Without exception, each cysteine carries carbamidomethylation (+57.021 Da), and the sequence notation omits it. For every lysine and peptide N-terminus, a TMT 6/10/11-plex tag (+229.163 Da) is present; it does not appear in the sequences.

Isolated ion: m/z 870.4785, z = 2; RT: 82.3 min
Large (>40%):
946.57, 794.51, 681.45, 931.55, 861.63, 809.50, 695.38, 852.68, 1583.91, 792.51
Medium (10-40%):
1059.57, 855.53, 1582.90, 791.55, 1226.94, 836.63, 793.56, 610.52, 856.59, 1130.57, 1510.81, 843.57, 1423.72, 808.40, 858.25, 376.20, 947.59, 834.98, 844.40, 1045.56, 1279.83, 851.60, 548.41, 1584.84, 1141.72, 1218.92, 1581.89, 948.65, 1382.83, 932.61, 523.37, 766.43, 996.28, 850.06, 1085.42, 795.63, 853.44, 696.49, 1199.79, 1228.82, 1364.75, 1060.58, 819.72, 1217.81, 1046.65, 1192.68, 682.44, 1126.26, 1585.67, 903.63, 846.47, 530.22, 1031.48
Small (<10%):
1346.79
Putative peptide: SGSSFVHQASFK - high, 99%
Formula: C73[13C]8H124N18[15N]2O22
Explained intensity: 56%
Species: Homo sapiens
Order not shown by the fragments: G2-S3
Peak labels:
mz,ion
376.20,y1 +K
523.37,y2 +F
610.52,y3 +S
681.45,y4 +A
809.50,y5 +Q
946.57,y6 +H
1045.56,y7 +V
1192.68,y8 +F
1279.83,y9 +S
1423.72,y11 +GS
548.41,b4
695.38,b5 +F
794.51,b6 +V
931.55,b7 +H
1059.57,b8 +Q
1130.57,b9 +A
1364.75,b11 +SF
792.51,y5-NH3
1346.79,b11-H2O
766.43,a6
861.63,precursor-H2O 2+
682.44,y4 13C
696.49,b5 13C
793.56,y5-NH3 13C
795.63,b6 13C
932.61,b7 13C
947.59,y6 13C
1046.65,y7 13C
1060.58,b8 13C

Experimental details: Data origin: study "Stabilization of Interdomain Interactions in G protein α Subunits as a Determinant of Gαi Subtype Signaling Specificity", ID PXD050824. The sample originates from Homo sapiens. Protease used: trypsin. Spectra were recorded on Orbitrap Fusion using CID fragmentation. MS2 resolution: low (0.5 m/z tolerance).